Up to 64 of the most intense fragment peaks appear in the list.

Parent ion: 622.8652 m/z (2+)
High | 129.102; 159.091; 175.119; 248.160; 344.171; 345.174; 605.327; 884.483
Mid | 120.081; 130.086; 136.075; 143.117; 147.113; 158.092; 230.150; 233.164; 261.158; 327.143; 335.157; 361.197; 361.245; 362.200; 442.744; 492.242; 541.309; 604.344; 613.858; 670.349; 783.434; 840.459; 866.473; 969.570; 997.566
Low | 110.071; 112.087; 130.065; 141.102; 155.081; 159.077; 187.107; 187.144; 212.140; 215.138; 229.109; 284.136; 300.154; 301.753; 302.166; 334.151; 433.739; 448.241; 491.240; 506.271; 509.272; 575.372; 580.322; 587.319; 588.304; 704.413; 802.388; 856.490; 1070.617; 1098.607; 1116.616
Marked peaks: 112.087 = imm(R-NH3), 129.102 = y1-H2O, 130.086 = y1-NH3, 147.113 = y1, 230.150 = y2-H2O, 248.160 = y2, 361.245 = y3, 433.739 = b7-H2O(2+), 442.744 = b7(2+), 541.309 = b4, 575.372 = y5, 613.858 = precursor-H2O(2+), 670.349 = b5, 704.413 = y6, 783.434 = b6, 856.490 = a7, 866.473 = b7-H2O, 884.483 = b7, 969.570 = a8, 997.566 = b8, 1070.617 = a9, 1098.607 = b9
Peptide candidates:
- [Carbamidomethyl]-RVLDELTLTK	0.50
- RVLD[Carbamidomethyl]ELTLTK	0.25
The peaks do not settle the modification site.
Precursor neutral mass: 1243.716 Da

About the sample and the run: Sample: Arabidopsis thaliana. Proteomics screen to find RNA G-quadruplex (rG4) binding proteins in Arabidopsis thaliana. Biotinylated rG4 bait or single-stranded RNA (for comparison) was used to pull down proteins from seedling lysate, with two biological repeats per bait. The sample: material: 7-day-old seedling lysate. Proteolysis: trypsin. Acquisition was done on Q Exactive HF-X.